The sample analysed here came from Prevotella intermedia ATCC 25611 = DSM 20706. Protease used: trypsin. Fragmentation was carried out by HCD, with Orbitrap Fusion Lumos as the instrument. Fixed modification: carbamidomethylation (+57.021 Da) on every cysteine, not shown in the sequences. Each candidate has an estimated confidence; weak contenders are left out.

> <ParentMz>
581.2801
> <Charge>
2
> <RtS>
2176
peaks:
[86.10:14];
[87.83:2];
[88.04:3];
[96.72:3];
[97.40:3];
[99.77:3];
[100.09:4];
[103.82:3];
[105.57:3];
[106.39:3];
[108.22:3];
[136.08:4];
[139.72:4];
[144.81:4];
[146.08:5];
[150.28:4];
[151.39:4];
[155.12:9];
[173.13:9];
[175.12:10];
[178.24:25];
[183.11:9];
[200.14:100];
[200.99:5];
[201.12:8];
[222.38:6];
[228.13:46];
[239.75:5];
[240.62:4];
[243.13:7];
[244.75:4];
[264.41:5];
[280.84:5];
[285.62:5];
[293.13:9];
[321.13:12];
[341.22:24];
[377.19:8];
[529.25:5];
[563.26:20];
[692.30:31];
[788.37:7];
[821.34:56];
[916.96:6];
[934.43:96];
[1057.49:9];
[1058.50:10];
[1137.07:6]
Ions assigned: 86.10 is imm. L/I, 175.12 is y1, 200.14 is a2, 228.13 is b2, 243.13 is int LE, 341.22 is b3, 377.19 is y2, 563.26 is y4, 692.30 is y5, 821.34 is y6, 934.43 is y7
Candidates, best first:
- NLLEEGEW(ox)R | highly likely
Calculated monoisotopic mass: 1160.5462 Da
Mass error: -0.5 ppm
Backbone bonds with an ion: 6 of 8
Observed mass: 1160.546 Da
Order not shown by the fragments: N1-L2, G6-E7